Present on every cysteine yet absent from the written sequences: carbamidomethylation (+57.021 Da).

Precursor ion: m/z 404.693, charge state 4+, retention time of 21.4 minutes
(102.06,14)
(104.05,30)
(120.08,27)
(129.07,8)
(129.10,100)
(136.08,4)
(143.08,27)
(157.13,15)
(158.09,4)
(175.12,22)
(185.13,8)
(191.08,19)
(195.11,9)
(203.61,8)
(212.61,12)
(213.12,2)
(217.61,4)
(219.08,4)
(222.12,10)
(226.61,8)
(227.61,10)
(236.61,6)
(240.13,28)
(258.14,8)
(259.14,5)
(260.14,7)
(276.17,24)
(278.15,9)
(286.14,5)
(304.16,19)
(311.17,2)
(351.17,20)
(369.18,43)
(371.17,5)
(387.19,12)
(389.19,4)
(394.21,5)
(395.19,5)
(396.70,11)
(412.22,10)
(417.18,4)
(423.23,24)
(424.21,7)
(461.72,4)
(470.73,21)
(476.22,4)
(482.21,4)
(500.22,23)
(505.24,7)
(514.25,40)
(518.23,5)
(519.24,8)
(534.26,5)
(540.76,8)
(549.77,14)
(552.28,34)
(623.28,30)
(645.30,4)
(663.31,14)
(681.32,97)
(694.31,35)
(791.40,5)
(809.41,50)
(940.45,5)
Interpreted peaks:
102.06  a_1+
104.05  imm. M
120.08  imm. F
158.09  y_1-NH3+
175.12  y_1+
191.08  internal-SM-CO
203.61  y_3-NH3++
219.08  internal-SM
240.13  b_2-H2O+
258.14  b_2+
259.14  y_2-NH3+
260.14  internal-MK
276.17  y_2+
369.18  b_3-H2O+
371.17  internal-KEM-H2O
387.19  b_3+
389.19  internal-KEM
396.70  y_6-NH3++
423.23  y_3+
461.72  y_7-H2O++
470.73  y_7++
476.22  internal-SMKE
500.22  b_4-H2O+
505.24  y_8-H2O++
514.25  y_8++
518.23  b_4+
534.26  y_4-H2O+
540.76  y_9-H2O++
549.77  y_9++
552.28  y_4+
663.31  y_5-H2O+
681.32  y_5+
791.40  y_6-H2O+
809.41  y_6+
940.45  y_7+
Match: EKEMASMKEEFTR
P(correct): 99%
PTMs: none | Formula: C67H110N18O24S2 | Explained intensity: 62% | Bond coverage: 11 of 12 | Source protein: Myosin-7 (MYH7, P12883) | Measured neutral mass: 1614.743 Da | Order not fixed by the main ion series: E1-K2

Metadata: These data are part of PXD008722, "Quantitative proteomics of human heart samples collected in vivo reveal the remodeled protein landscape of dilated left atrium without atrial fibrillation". Species sampled: Homo sapiens. The peptides come from proteins digested with trypsin. The fragmentation method was HCD, and the measurements were made on Q Exactive.